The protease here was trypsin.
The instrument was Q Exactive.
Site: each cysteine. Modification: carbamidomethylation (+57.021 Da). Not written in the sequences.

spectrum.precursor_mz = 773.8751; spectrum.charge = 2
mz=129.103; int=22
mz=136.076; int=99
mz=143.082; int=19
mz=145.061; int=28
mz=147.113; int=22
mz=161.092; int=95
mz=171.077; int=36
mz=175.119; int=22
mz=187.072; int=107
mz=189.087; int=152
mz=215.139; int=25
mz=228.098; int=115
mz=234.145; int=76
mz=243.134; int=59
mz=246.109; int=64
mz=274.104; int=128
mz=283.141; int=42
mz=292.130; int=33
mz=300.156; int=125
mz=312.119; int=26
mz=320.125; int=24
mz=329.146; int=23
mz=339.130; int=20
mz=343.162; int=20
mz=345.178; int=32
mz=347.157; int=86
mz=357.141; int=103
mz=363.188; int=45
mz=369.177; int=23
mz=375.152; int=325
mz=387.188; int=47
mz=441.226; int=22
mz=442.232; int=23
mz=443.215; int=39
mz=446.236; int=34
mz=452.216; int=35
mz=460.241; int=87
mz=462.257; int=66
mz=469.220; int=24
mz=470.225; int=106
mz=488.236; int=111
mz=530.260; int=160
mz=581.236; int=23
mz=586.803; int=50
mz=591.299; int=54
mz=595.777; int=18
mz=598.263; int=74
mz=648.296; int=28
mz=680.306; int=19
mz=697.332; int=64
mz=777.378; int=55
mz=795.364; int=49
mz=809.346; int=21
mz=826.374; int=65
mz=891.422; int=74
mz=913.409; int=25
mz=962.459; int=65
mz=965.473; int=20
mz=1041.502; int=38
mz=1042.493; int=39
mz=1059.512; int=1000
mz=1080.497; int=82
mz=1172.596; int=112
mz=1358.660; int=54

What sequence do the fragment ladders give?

The precursor ion (m/z 773.8751, charge 2+) has a neutral mass of 1545.736 Da.

y ions read from the C-terminal end; the starting point is water plus a proton (19.018):
y1 147.113: +128.095 = K
y2 234.145: +87.032 = S
y3 363.188: +129.043 = E
y4 462.257: +99.069 = V
y5 591.299: +129.042 = E
y6 777.378: +186.079 = W
y7 891.422: +114.044 = N
y8 962.459: +71.037 = A
y9 1059.512: +97.053 = P
y10 1172.596: +113.084 = L/I
y 1358.660: +186.064 = tentatively W, or A + D, or E + G, order unknown
From the final y ion to the whole peptide (MH+): 188.08 = tentatively S + T, order unknown

b ladder (N-terminus first), start = proton (1.007):
b2 189.087: +188.080 = tentatively G + M, or S + T, order unknown
b3 246.109: +57.022 = G
b4 375.152: +129.043 = E
b5 488.236: +113.084 = L/I

Reading, N- to C-terminus: (188.080 Da)GELPANWEVESK (unresolved stretches are given as masses). Read L as L or I.

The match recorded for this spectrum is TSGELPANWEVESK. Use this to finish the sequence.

Gap 188.080 -> TS (188.080)
The whole peptide comes to 1545.731 Da, against 1545.736 measured.

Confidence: 0.99
Fragment annotation: 147.113 (y1); 234.145 (y2); 363.188 (y3); 462.257 (y4); 591.299 (y5); 777.378 (y6); 891.422 (y7); 962.459 (y8); 1059.512 (y9); 530.260 (y9^2+); 1172.596 (y10); 586.803 (y10^2+); 1358.660 (y12); 189.087 (b2); 246.109 (b3); 375.152 (b4); 488.236 (b5); 129.103 (y1-H2O); 345.178 (y3-H2O); 1041.502 (y9-H2O); 1042.493 (y9-NH3); 171.077 (b2-H2O); 228.098 (b3-H2O); 357.141 (b4-H2O); 470.225 (b5-H2O); 161.092 (a2); 347.157 (a4); 460.241 (a5); 145.061 (int(SG)); 187.072 (int(GE)); 215.139 (int(EL-CO)); 243.134 (int(EL)); 274.104 (int(SGE)); 283.141 (int(PAN)); 300.156 (int(GEL)); 387.188 (int(SGEL)); 469.220 (int(PANW)); 598.263 (int(PANWE)); 697.332 (int(PANWEV))